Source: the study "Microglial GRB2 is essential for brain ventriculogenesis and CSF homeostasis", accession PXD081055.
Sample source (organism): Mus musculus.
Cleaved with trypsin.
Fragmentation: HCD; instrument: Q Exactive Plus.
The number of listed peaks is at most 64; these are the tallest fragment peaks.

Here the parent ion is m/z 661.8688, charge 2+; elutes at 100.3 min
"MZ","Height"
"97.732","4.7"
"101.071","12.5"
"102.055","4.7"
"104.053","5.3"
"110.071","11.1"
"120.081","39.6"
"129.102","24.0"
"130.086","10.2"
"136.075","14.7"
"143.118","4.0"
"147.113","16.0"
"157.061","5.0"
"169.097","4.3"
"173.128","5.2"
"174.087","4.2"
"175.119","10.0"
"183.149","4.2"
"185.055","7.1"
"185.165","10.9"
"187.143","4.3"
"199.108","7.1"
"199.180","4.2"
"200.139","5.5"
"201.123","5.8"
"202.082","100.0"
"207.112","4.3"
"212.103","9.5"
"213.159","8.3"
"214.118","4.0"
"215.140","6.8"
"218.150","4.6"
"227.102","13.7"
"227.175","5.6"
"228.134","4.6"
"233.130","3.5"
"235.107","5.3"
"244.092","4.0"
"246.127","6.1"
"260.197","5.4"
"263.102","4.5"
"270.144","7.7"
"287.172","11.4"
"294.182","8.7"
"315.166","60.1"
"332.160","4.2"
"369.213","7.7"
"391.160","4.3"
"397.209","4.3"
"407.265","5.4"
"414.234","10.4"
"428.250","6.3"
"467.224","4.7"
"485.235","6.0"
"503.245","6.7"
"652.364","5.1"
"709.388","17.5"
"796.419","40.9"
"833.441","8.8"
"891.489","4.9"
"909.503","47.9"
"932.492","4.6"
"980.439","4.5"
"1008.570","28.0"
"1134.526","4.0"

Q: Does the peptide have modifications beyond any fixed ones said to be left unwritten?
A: No, there is none to report.

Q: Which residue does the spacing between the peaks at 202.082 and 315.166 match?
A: The gap comes to 113.084. The residue that fits is leucine or isoleucine (L/I), residue mass 113.084.

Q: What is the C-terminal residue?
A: It is lysine (K).

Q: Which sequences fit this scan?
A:
- SNIVLSGGSTLFK | high

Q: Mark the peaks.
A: b2 = 202.082 | b3 = 315.166 | y9 = 909.503 | y8 = 796.419 | F immonium = 120.081 | y10 = 1008.570 | y1-H2O = 129.102 | y7 = 709.388 | y1 = 147.113 | a3 = 287.172 | internal IV-CO = 185.165 | b4 = 414.234 | y1-NH3 = 130.086 | y2 = 294.182 | internal IV = 213.159 | b2-NH3 = 185.055 | internal TL = 215.140 | internal LS = 201.123 | internal NI-CO = 200.139 | y3 = 407.265 | internal LS-CO = 173.128 | y6 = 652.364 | y9-H2O = 891.489 | internal NI = 228.134 | internal TL-CO = 187.143 | b4-NH3 = 397.209 | a2 = 174.087

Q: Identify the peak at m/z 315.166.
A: At m/z 315.166: b3, corresponding to the first 3 residues (SNI), charge 1+.

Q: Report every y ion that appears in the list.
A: y1, y2, y3, y6, y7, y8, y9 and y10.

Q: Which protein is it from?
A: Beta-centractin (Actr1b, Q8R5C5), residues 296 to 308; it is shared, with other genes numbering 1.

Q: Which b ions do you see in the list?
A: b2, b3 and b4.